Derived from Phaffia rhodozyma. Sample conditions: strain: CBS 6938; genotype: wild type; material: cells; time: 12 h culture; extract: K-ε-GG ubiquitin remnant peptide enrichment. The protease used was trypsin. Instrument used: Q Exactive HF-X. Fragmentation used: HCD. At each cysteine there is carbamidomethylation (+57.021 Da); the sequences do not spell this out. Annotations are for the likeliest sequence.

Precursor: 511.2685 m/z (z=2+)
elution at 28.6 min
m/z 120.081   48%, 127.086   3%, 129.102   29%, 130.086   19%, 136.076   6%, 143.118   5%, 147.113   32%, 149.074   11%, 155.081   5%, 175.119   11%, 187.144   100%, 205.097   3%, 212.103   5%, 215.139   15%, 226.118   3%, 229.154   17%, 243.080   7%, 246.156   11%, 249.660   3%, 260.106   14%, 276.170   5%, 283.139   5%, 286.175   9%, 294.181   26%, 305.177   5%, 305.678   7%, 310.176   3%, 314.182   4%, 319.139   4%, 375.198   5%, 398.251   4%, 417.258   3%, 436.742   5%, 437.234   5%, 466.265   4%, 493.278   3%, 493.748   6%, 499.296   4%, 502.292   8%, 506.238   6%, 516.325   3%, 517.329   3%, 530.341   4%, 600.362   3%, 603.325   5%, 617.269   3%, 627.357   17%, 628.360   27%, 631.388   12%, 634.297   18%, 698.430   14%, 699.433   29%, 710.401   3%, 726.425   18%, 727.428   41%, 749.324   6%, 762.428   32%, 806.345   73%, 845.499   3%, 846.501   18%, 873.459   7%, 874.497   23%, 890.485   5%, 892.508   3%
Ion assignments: 175.119 is y1+ +R | 417.258 is y2+ +K[+114.0429] | 530.341 is y3+ +L | 631.388 is y4+ +T | 762.428 is y5+ +M | 890.485 is y6+ +Q | 260.106 is b2+ +MQ | 873.459 is y6-NH3+ | 436.742 is y6-H2O++ | 437.234 is y6-NH3++ | 243.080 is b2-NH3+
Possible sequences:
1) MQMTLK[+114.0429]R (confidence 90%)
Modified residues: a diglycine remnant of ubiquitin on K6 | Matched intensity: 13% | Cleavages seen: 6 of 6 | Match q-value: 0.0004
Likely also present: TLGDQMEAR, 2+, precursor 510.74. Ions: 215.139 is b2+ | 246.156 is y2+ | 375.198 is y3+ | 506.238 is y4+ | 634.297 is y5+ | 749.324 is y6+ | 806.345 is y7+